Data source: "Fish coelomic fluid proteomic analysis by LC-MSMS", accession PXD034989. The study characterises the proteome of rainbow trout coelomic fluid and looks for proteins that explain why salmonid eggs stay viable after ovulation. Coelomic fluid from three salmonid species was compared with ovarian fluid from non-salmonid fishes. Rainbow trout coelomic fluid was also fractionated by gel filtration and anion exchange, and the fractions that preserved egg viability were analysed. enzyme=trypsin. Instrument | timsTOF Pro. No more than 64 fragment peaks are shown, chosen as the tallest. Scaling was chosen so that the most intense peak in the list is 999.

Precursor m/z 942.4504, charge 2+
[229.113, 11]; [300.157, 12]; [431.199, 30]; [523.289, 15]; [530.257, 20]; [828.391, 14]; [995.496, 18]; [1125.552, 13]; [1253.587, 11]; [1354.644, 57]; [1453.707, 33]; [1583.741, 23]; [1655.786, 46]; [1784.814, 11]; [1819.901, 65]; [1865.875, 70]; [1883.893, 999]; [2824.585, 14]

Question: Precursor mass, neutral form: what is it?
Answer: 1882.886 Da, i.e. (m/z − 1.00728) × 2.

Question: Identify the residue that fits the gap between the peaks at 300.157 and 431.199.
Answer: They sit 131.042 apart, and that matches methionine (M) (residue mass 131.040).

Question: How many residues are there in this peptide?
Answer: It contains 16 residues.

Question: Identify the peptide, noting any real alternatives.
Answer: VEAMVTEEETEITM[+15.9949]KK
Match confidence: very high

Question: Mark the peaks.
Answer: y4 523.289; y8 995.496; y10 1253.587; y11 1354.644; y12 1453.707; y14 1655.786; y14²⁺ 828.391; y15 1784.814; b3 300.157; b4 431.199; b5 530.257; prec 1883.893

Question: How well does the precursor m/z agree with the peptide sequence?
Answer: The m/z calculates to 942.4525, so the error is -2.2 ppm.

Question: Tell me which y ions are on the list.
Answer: y4, y8, y10, y11, y12, y14 and y15.